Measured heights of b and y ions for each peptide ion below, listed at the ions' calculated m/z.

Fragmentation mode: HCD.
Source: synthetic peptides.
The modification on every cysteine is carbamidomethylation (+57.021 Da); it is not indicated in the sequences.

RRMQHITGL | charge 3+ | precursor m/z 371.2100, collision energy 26
132.1019 26 y1; 189.1234 24 y2;
286.6579 3 b4++; 290.1711 7 y3;
355.1874 100 b5++; 411.7294 36 b6++;
462.2532 26 b7++; 490.7640 70 b8++;
572.3085 3 b4; 709.3675 5 b5

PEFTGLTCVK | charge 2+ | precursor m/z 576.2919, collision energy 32
147.1128 9 y1; 227.1026 97 b2;
246.1812 5 y2; 374.1711 20 b3;
389.7100 1 y7++; 406.2119 16 y3;
463.2442 1 y8++; 475.2187 4 b4;
507.2596 23 y4; 532.2402 3 b5;
620.3436 7 y5; 645.3243 4 b6;
677.3651 41 y6; 746.3719 2 b7;
778.4128 52 y7; 906.4026 1 b8;
925.4811 100 y8; 1005.4710 1 b9;
1054.5238 41 y9

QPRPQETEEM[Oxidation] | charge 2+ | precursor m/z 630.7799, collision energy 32
166.0532 100 y1; 295.0958 20 y2;
382.2197 7 b3; 424.1384 3 y3;
548.2569 9 b9++; 607.3311 5 b5;
736.3737 16 b6; 837.4213 14 b7;
879.3400 4 y7; 966.4639 44 b8;
1095.5065 35 b9

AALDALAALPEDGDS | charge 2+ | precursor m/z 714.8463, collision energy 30
106.0499 4 y1; 143.0815 3 b2;
221.0768 6 y2; 256.1656 8 b3;
278.0983 1 y3; 371.1925 14 b4;
393.1252 5 y4; 442.2296 20 b5;
522.1678 2 y5; 555.3137 15 b6;
619.2206 100 y6; 626.3508 21 b7;
697.3879 24 b8; 732.3046 23 y7;
803.3417 2 y8; 810.4720 4 b9;
874.3788 2 y9

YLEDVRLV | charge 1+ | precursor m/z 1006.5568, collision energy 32
277.1547 6 b2; 387.2714 12 y3;
486.3398 100 y4; 521.2242 11 b4;
601.3668 11 y5; 776.3937 18 b6

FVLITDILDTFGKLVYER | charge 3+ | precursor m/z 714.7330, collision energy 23
247.1441 33 b2; 360.2282 16 b3;
473.3122 5 b4; 556.8086 1 y9++;
574.3599 1 b5; 670.8641 4 y11++;
727.4061 2 y12++; 784.9196 8 y13++;
835.4434 47 y14++; 891.9855 33 y15++;
948.5275 100 y16++; 998.0617 3 y17++

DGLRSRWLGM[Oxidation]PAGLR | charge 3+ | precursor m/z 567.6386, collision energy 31
175.1190 100 y1; 257.1608 30 y5++;
286.1397 8 b3; 288.2030 8 y2;
343.1906 35 b6++; 345.2245 8 y3;
416.2616 10 y4; 436.2303 7 b7++;
442.2408 14 b4; 513.3143 96 y5;
594.8008 25 b10++; 630.3375 23 y11++;
678.8457 12 b12++; 707.3564 39 b13++;
717.3712 26 y7; 763.8984 35 b14++

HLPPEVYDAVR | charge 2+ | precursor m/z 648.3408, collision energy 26
175.1190 4 y1; 251.1503 73 b2;
274.1874 16 y2; 312.1610 1 y5++;
345.2245 3 y3; 474.7429 4 y8++;
523.2693 83 y9++; 579.8113 3 y10++;
623.3148 1 y5; 722.3832 2 y6;
851.4258 1 y7; 948.4785 9 y8;
951.4570 1 b8; 1022.4942 3 b9;
1045.5312 100 y9; 1158.6154 2 y10

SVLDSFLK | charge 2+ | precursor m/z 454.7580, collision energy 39
147.1128 63 y1; 187.1077 80 b2;
260.1969 100 y2; 407.2653 28 y3;
494.2973 65 y4; 609.3243 56 y5;
722.4083 88 y6

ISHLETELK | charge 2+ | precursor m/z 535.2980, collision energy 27
147.1128 12 y1; 201.1234 5 b2;
260.1969 24 y2; 338.1823 15 b3;
341.1819 1 b6++; 389.2395 1 y3;
405.7032 1 b7++; 435.2400 100 y7++;
451.2664 5 b4; 462.2453 1 b8++;
478.7560 65 y8++; 490.2871 6 y4;
580.3090 4 b5; 619.3297 14 y5;
681.3566 2 b6; 732.4138 23 y6;
810.3992 11 b7; 869.4727 9 y7;
923.4833 4 b8; 956.5048 6 y8

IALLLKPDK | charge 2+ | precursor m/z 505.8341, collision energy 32
147.1128 17 y1; 185.1284 100 b2;
262.1397 4 y2; 298.2125 64 b3;
300.6894 1 y5++; 357.2314 14 y6++;
359.1925 77 y3; 411.2966 23 b4;
413.7735 59 y7++; 449.2920 40 y8++;
487.2875 33 y4; 524.3807 3 b5;
600.3715 64 y5; 713.4556 67 y6;
826.5397 74 y7; 864.5553 4 b8;
897.5768 42 y8